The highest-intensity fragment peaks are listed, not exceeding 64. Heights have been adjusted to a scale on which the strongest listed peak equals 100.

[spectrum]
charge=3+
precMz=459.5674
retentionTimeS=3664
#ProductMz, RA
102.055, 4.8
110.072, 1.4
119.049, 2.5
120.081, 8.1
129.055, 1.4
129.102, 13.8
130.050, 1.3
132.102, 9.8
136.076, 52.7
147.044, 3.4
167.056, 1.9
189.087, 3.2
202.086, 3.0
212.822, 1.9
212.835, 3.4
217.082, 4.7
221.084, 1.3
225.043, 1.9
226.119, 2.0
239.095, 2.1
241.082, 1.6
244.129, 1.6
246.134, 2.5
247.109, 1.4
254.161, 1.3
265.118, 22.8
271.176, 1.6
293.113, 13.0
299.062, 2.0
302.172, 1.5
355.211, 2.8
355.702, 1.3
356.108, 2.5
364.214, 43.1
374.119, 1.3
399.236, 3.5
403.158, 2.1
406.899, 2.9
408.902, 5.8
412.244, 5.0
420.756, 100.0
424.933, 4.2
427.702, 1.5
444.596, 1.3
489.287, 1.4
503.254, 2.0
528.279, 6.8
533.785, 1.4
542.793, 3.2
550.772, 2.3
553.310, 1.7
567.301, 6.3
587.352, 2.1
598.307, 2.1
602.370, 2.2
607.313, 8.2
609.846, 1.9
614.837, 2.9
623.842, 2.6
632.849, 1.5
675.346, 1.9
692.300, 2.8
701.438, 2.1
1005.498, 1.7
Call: YEEDPREAVRL
Match confidence: 99%
Formula: C59H93N17O21 | Mass error: +5.2 ppm | Share of listed intensity explained: 57% | Protein: tRNA endonuclease ANKZF1 (ANKZF1, Q9H8Y5) | Position in protein: 349-359 | Measured neutral mass: 1375.680 Da
Peak annotations:
420.756 y7++
136.076 immonium Y
265.118 a2+
293.113 b2+
132.102 y1+
607.313 y10++
412.244 y7-NH3++
102.055 immonium E
542.793 y9++
356.108 int. EED-H2O
598.307 y10-H2O++
587.352 y5+
553.310 int. PREAV
271.176 y2-NH3+
533.785 y9-H2O++
374.119 int. EED
254.161 int. PR

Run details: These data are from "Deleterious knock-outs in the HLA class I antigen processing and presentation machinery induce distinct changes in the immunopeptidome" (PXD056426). Sample origin: Homo sapiens. Sample conditions: strain: HAP1; material: cultured cells; extract: HLA class I immunopeptides (W6/32 immunoprecipitation). Sample preparation did not include digestion with a protease. Instrument used: Q Exactive HF. Fragmentation used: HCD.